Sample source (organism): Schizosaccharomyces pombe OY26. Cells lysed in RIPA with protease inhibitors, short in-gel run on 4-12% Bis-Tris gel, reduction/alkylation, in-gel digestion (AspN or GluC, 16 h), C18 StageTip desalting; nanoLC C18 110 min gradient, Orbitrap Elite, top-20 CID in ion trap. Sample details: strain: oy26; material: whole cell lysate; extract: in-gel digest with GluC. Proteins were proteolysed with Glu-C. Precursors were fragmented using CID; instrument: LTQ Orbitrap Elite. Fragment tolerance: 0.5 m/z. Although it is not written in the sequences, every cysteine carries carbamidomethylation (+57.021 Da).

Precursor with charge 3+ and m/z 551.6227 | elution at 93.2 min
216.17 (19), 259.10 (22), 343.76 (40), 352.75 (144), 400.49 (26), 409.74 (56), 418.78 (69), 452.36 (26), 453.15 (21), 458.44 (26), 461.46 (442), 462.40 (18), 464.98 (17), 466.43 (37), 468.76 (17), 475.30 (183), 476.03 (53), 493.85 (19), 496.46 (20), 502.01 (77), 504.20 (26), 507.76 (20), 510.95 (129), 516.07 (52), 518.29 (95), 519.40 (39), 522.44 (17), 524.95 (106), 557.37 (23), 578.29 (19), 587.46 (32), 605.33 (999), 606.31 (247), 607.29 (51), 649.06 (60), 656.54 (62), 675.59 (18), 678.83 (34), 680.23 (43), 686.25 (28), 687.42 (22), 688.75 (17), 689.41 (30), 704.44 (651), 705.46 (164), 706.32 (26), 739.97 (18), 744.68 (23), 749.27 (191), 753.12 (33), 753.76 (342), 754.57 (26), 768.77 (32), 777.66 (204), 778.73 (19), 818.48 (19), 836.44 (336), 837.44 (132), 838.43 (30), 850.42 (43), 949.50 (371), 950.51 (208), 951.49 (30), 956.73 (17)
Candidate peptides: {"VGWKYSDIVSKLEE": "99%"}
Modified residues: none | Elemental formula: C76H117N17O24 | Calculated monoisotopic mass: 1651.8457 Da | Precursor error: +0.3 ppm | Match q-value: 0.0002 | Source protein: Large ribosomal subunit protein uL13A (rpl1602, O42848)
Labelled peaks:
- 518.29: y4
- 605.33: y5
- 704.44: y6
- 352.75: y6^2+
- 749.27: y12^2+
- 777.66: y13^2+
- 836.44: b7
- 418.78: b7^2+
- 949.50: b8
- 475.30: b8^2+
- 524.95: b9^2+
- 753.76: b13^2+
- 259.10: y2-H2O
- 519.40: y4 isotope
- 606.31: y5 isotope
- 705.46: y6 isotope
- 837.44: b7 isotope
- 950.51: b8 isotope